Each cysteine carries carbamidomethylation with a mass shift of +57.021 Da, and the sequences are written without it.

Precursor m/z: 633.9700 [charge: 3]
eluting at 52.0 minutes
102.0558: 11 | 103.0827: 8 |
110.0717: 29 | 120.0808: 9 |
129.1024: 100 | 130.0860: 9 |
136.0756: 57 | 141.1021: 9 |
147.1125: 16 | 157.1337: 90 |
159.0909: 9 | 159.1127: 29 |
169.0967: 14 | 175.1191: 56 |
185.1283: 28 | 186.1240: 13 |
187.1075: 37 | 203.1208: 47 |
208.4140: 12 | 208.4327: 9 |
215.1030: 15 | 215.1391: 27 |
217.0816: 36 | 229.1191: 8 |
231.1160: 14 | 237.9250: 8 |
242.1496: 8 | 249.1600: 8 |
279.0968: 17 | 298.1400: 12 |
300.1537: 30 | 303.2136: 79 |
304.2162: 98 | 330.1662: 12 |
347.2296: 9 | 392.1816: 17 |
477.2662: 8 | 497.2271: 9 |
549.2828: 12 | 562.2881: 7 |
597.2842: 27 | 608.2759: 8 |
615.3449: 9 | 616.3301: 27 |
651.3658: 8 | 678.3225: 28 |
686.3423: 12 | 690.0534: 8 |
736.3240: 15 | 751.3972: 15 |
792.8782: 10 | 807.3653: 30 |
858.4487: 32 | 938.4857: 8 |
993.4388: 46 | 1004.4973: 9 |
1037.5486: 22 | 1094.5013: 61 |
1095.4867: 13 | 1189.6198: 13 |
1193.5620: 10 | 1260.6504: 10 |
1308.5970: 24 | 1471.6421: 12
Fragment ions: 147.1125 [y1 +K]; 549.2828 [y4 +MRD]; 678.3225 [y5 +E]; 807.3653 [y6 +E]; 993.4388 [y7 +W]; 497.2271 [y7 2+]; 1094.5013 [y8 +T]; 1193.5620 [y9 +V]; 597.2842 [y9 2+]; 1308.5970 [y10 +D]; 1471.6421 [y11 +Y]; 736.3240 [y11 2+]; 792.8782 [y12 2+ +L]; 187.1075 [b2 +VS]; 129.1024 [y1-H2O]; 130.0860 [y1-NH3]; 169.0967 [b2-H2O]; 298.1400 [b3-H2O]; 159.1127 [a2]; 330.1662 [int. SEL]; 392.1816 [int. LYD]; 102.0558 [E immonium]; 136.0756 [Y immonium]; 159.0909 [W immonium]
Putative peptide: VSELYDVTWEEMRDK
Conf.: 0.90
Modifications: none; Elemental formula: C83H126N20O29S; Precursor mass error: +8.5 ppm; Explained intensity: 41%; Cleavages seen: 11 of 14; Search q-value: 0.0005; From protein: ER membrane protein complex subunit 2 (EMC2, Q15006); Organism: Homo sapiens; Observed mass: 1898.888 Da

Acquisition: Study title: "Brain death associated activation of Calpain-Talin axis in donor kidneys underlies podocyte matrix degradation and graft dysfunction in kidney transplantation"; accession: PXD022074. Derived from Homo sapiens. Sample details: run type: fraction series; material: kidney cortex biopsy, pooled; fraction: gel slice 17. Enzymatic digestion was performed using trypsin. Instrument for these spectra: Q Exactive HF.